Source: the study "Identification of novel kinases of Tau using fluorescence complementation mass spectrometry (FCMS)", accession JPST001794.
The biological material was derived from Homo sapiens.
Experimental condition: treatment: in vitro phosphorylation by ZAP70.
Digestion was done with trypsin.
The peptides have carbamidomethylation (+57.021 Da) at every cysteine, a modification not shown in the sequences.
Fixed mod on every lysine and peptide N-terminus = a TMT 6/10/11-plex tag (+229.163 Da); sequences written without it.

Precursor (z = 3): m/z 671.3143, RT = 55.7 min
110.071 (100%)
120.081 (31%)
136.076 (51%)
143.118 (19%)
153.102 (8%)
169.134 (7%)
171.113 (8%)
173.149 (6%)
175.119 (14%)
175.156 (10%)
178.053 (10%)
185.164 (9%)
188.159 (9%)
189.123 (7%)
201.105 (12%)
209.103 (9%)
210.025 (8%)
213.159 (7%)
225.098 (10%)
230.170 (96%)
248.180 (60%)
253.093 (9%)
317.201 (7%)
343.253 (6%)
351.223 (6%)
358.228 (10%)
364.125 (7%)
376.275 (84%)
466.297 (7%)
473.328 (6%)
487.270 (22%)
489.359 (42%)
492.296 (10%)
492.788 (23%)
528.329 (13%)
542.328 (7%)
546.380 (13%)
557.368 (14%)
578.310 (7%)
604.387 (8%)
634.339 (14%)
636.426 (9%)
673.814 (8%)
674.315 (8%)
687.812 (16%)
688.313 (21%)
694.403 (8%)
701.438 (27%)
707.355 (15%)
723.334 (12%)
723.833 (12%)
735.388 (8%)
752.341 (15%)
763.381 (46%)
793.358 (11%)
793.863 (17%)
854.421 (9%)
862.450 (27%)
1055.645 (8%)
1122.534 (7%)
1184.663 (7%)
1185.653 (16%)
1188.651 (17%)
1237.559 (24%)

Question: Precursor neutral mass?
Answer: Neutral mass: 2010.921 Da; formula: (m/z − 1.00728) × 3.

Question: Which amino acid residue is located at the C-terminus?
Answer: Glycine (G).

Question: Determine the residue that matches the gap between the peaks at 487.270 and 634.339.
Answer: gap=147.069; residue=phenylalanine (F); residue mass=147.068

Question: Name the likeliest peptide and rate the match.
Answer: QEFEVMEDHAGTYGLG
Match confidence: 0.99

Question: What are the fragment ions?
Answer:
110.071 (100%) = imm H
120.081 (31%) = imm F
136.076 (51%) = imm Y
143.118 (19%) = ?
153.102 (8%) = ?
169.134 (7%) = ?
171.113 (8%) = y2-H2O
173.149 (6%) = ?
175.119 (14%) = ?
175.156 (10%) = ?
178.053 (10%) = ?
185.164 (9%) = ?
188.159 (9%) = ?
189.123 (7%) = y2
201.105 (12%) = ?
209.103 (9%) = ?
210.025 (8%) = ?
213.159 (7%) = ?
225.098 (10%) = ?
230.170 (96%) = intact tag
248.180 (60%) = ?
253.093 (9%) = ?
317.201 (7%) = ?
343.253 (6%) = ?
351.223 (6%) = ?
358.228 (10%) = b1
364.125 (7%) = ?
376.275 (84%) = ?
466.297 (7%) = ?
473.328 (6%) = ?
487.270 (22%) = b2
489.359 (42%) = ?
492.296 (10%) = ?
492.788 (23%) = ?
528.329 (13%) = ?
542.328 (7%) = ?
546.380 (13%) = ?
557.368 (14%) = ?
578.310 (7%) = ?
604.387 (8%) = ?
634.339 (14%) = b3
636.426 (9%) = ?
673.814 (8%) = ?
674.315 (8%) = ?
687.812 (16%) = b9(2+)
688.313 (21%) = b9(2+) iso1
694.403 (8%) = ?
701.438 (27%) = ?
707.355 (15%) = ?
723.334 (12%) = b10(2+)
723.833 (12%) = b10(2+) iso1
735.388 (8%) = a4
752.341 (15%) = ?
763.381 (46%) = b4
793.358 (11%) = b12-H2O(2+)
793.863 (17%) = b12-H2O(2+) iso1
854.421 (9%) = ?
862.450 (27%) = b5
1055.645 (8%) = ?
1122.534 (7%) = b7
1184.663 (7%) = ?
1185.653 (16%) = ?
1188.651 (17%) = ?
1237.559 (24%) = b8

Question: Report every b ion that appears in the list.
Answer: b1, b2, b3, b4, b5, b7, b8, b9 and b10.

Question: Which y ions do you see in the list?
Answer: y2.